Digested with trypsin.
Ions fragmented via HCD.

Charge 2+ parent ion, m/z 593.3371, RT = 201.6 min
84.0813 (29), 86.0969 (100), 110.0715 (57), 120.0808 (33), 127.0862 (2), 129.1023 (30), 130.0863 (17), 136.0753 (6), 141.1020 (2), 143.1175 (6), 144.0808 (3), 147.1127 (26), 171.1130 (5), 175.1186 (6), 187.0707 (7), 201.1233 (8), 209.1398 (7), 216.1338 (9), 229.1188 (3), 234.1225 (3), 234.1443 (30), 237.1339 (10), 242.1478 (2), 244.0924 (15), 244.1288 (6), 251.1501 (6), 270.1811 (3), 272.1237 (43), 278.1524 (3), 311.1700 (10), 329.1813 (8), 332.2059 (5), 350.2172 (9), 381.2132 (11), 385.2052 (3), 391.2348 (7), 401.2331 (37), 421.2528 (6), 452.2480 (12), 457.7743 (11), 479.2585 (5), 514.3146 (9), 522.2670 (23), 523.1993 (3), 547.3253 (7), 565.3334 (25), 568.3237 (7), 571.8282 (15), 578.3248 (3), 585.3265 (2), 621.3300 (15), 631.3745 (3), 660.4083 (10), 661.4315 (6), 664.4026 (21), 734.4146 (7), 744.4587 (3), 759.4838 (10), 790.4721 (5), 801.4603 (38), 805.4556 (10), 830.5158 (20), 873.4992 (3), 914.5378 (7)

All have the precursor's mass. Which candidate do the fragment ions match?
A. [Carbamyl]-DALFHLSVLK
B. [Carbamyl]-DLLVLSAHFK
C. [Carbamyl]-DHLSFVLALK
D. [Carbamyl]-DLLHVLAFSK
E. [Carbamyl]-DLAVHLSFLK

The answer is D, [Carbamyl]-DLLHVLAFSK. Matched ions (b and y): 2 for A, 8 for B, 2 for C, 18 for D and 5 for E.

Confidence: confident, 99%
Fragment assignments: immonium K-NH3 at 84.0813 | immonium L/I at 86.0969 | immonium H at 110.0715 | immonium F at 120.0808 | y1-H2O at 129.1023 | y1-NH3 at 130.0863 | y1 at 147.1127 | int(HV-CO) at 209.1398 | y2-H2O at 216.1338 | y2 at 234.1443 | int(HV) at 237.1339 | a2 at 244.1288 | int(LH) at 251.1501 | b2 at 272.1237 | b5²⁺ at 311.1700 | int(LHV) at 350.2172 | y3 at 381.2132 | b3 at 385.2052 | y7²⁺ at 401.2331 | int(HVLA) at 421.2528 | y4 at 452.2480 | y8²⁺ at 457.7743 | y9²⁺ at 514.3146 | b4 at 522.2670 | y5-H2O at 547.3253 | y5 at 565.3334 | b5 at 621.3300 | y6 at 664.4026 | b6 at 734.4146 | y7 at 801.4603 | b7 at 805.4556 | y8 at 914.5378